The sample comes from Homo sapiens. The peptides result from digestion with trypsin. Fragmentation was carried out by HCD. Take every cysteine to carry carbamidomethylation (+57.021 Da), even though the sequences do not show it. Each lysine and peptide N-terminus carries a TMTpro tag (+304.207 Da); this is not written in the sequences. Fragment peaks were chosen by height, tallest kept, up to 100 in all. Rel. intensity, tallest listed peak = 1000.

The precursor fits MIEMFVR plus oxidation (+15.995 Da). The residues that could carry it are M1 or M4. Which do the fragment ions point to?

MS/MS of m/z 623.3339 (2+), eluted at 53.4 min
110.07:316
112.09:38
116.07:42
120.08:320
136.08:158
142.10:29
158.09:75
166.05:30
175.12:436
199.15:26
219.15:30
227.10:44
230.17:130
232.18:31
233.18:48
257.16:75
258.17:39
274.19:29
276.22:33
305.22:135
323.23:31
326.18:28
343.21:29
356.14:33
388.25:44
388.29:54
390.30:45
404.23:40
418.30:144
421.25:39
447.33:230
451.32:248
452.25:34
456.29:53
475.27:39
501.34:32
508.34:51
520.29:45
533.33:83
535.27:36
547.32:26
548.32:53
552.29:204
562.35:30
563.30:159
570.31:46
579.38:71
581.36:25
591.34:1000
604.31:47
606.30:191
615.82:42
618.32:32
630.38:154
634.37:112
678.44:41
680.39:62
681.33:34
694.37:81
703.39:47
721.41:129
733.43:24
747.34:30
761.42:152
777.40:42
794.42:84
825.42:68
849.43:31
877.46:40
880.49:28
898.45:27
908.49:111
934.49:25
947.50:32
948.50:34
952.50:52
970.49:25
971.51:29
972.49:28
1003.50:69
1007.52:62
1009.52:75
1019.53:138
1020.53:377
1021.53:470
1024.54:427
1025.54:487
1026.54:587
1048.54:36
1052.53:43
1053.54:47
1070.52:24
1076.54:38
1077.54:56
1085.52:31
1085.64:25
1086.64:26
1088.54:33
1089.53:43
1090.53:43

M1 carries the modification: M[Oxidation]IEMFVR. The signal assigned to y4 at 552.29, b3 at 694.37 and y6 at 794.42 is compatible with M1 and not with M4.

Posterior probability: 0.99
Fragment matches: 112.09 immonium R-NH3, 120.08 immonium F, 158.09 y1-NH3, 175.12 y1, 257.16 y2-NH3, 274.19 y2, 305.22 tag ion, 404.23 y3-NH3, 421.25 y3, 452.25 b1, 501.34 b2-CH4SO, 535.27 y4-NH3, 547.32 b2-H2O, 552.29 y4, 591.34 prec-CH4SO^2+, 630.38 b3-CH4SO, 681.33 y5, 694.37 b3, 761.42 b4-CH4SO, 777.40 y6-NH3, 794.42 y6, 825.42 b4, 908.49 b5-CH4SO, 972.49 b5, 1053.54 b6-H2O